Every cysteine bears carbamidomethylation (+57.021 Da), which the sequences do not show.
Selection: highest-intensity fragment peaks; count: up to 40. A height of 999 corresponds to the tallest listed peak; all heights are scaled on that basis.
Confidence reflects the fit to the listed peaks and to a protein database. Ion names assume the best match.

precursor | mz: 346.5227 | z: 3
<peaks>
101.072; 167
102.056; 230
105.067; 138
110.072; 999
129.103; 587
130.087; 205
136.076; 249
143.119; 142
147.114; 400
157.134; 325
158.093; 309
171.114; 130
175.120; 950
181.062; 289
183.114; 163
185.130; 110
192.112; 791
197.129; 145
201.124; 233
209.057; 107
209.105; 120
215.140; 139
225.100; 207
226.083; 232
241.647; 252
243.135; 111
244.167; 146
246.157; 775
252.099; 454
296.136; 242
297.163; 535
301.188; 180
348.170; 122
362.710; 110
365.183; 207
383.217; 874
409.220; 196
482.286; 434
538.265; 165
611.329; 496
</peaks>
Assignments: y1 +R = 175.12 | y2 +A = 246.16 | y3 +H = 383.22 | y3++ = 192.11 | y4 +V = 482.29 | y4++ = 241.65 | y5 +E = 611.33 | y6++ +L = 362.71 | y1-NH3 = 158.09 | y5-H2O++ = 297.16 | b2-H2O = 225.10 | b2-NH3 = 226.08 | b3-H2O = 296.14 | b4-H2O = 409.22 | b5-H2O = 538.27 | a1 = 101.07 | int(AL-CO) = 157.13 | int(AL) = 185.13 | int(HA) = 209.11 | int(LE-CO) = 215.14 | int(LE) = 243.14 | imm(E) = 102.06 | imm(H) = 110.07
Putative IDs:
  QNALEVHAR - very high, 99%
Theoretical neutral mass: 1036.5414 Da
Precursor mass error: +4.7 ppm
Cleavages seen: 6 of 8
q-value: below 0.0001
Source protein: Calcineurin-like phosphoesterase domain-containing protein (CAALFM_C300470WA, Q5A7P8)
Residues: 168-176
Protein's organism: Candida albicans
Observed mass: 1036.546 Da
Order not shown by the fragments: Q1-A3

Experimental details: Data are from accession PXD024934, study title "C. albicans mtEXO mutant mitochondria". Material from Candida albicans was analysed. Recorded for this sample: material: isolated mitochondria; extract: FASP trypsin digest. Proteins were subjected to digestion with trypsin. Instrument: LTQ Orbitrap Elite (fragmentation by HCD).